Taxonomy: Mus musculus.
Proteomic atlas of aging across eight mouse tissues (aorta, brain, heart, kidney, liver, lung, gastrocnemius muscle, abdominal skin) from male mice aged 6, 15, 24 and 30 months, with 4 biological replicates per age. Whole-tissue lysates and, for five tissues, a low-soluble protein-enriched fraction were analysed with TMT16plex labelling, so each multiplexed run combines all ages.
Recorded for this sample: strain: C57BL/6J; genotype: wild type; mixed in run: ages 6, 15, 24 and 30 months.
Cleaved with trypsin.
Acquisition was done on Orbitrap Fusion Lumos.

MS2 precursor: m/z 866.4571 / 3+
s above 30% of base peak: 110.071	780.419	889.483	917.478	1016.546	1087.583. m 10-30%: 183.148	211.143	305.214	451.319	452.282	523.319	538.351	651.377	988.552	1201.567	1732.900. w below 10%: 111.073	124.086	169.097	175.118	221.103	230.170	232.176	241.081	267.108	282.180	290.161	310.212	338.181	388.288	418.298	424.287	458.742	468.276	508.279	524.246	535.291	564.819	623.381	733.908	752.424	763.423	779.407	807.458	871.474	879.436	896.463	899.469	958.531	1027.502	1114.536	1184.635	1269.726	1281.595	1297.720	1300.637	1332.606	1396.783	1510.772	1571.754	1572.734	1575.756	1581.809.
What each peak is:
H immonium 110.071
H immonium iso1 111.073
AP internal 169.097
PL-CO internal 183.148
PL internal 211.143
EH internal 267.108
APL internal 282.180
cleaved tag 305.214
PLV internal 310.212
a(1) 424.287
y(1) 451.319
b(1) 452.282
b(2) 523.319
b(7)-H2O 2+ 535.291
y(2) 538.351
a(3) 623.381
b(3) 651.377
b(11)-NH3 2+ 733.908
a(4) 752.424
y(4)-H2O 763.423
b(4) 780.419
y(5)-NH3 879.436
a(5) 889.483
y(5) 896.463
b(5)-H2O 899.469
b(5) 917.478
a(6) 988.552
b(6) 1016.546
y(6) 1027.502
b(7) 1087.583
y(7) 1114.536
b(8) 1184.635
y(8) 1201.567
a(9) 1269.726
b(9) 1297.720
y(9) 1300.637
b(10) 1396.783
y(11) 1510.772
y(12) 1581.809
Best candidate: [TMTpro]-FAQEHVAPLVSSMDENSK[TMTpro]
Certainty: 99%
Next best: n/a
Molecular formula: C101[13C]14H183N25[15N]4O36S
Monoisotopic mass: 2596.3452 Da
From protein: Short/branched chain specific acyl-CoA dehydrogenase, mitochondrial (Acadsb, Q9DBL1)
Location: 71-88
Protein's organism: Mus musculus
Stretches of unproven order: D14-N16